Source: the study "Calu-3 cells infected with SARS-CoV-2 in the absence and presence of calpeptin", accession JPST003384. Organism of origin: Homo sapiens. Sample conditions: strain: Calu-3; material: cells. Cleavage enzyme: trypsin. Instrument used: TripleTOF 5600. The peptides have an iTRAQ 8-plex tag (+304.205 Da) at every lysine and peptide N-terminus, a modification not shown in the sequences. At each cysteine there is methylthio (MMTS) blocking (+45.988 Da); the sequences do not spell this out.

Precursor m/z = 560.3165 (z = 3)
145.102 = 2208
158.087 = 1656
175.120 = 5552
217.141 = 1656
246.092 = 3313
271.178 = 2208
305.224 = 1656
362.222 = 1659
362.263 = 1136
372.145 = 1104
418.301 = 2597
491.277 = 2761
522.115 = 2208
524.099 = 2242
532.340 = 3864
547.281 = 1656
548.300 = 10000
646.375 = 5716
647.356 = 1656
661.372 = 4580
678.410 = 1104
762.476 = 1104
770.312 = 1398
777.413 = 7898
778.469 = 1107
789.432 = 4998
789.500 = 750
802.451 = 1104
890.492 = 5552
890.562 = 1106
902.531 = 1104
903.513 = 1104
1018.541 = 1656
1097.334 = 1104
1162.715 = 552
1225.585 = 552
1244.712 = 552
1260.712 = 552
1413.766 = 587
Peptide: GEGLQLMNLMLR, probability 0.99
PTMs: only the fixed ones
Monoisotopic mass: 1677.9213 Da
Error: +3.8 ppm
Explained intensity: 60%
Bond coverage: 8 of 11
Source protein: Beta-catenin-like protein 1 (CTNNBL1, Q8WYA6)
Location: 333-344
Species: Homo sapiens
Precursor neutral mass: 1677.928 Da
Assignments:
145.102 = 2208 = ?
158.087 = 1656 = ?
175.120 = 5552 = y1
217.141 = 1656 = ?
246.092 = 3313 = int. MN
271.178 = 2208 = y2-NH3
305.224 = 1656 = ?
362.222 = 1659 = ?
362.263 = 1136 = ?
372.145 = 1104 = ?
418.301 = 2597 = ?
491.277 = 2761 = b2
522.115 = 2208 = ?
524.099 = 2242 = ?
532.340 = 3864 = ?
547.281 = 1656 = ?
548.300 = 10000 = b3
646.375 = 5716 = y5
647.356 = 1656 = ?
661.372 = 4580 = b4
678.410 = 1104 = ?
762.476 = 1104 = ?
770.312 = 1398 = ?
777.413 = 7898 = y6
778.469 = 1107 = ?
789.432 = 4998 = b5
789.500 = 750 = ?
802.451 = 1104 = ?
890.492 = 5552 = y7
890.562 = 1106 = ?
902.531 = 1104 = b6
903.513 = 1104 = ?
1018.541 = 1656 = y8
1097.334 = 1104 = ?
1162.715 = 552 = ?
1225.585 = 552 = ?
1244.712 = 552 = ?
1260.712 = 552 = b9
1413.766 = 587 = ?